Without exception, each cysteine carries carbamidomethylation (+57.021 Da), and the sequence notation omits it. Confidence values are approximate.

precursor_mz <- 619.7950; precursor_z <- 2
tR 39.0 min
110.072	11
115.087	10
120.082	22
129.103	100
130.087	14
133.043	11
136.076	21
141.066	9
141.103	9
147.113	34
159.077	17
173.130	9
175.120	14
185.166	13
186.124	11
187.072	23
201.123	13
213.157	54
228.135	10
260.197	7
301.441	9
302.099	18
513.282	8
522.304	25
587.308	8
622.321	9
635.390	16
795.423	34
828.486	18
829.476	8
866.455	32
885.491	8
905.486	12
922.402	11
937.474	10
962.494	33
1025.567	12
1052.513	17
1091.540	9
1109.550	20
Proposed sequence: GEDAACIAYIR
Reliability: 99%
Mass error: -0.5 ppm
Matched intensity: 31%
Peptide ends: one end was not made by the enzyme
Residues whose order the peaks leave open: G1-E2, A8-I10
Ion assignments: {"imm C(cam)": 133.043, "imm Y": 136.076, "a2": 159.077, "y1": 175.120, "b2": 187.072, "b3": 302.099, "y4": 522.304, "y5": 635.390, "y6": 795.423, "y7": 866.455, "y9": 1052.513}

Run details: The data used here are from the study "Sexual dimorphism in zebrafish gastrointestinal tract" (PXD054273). The sample under study is from Danio rerio. The sample: material: gastrointestinal tract. Digest: trypsin. Instrument: Q Exactive HF, HCD.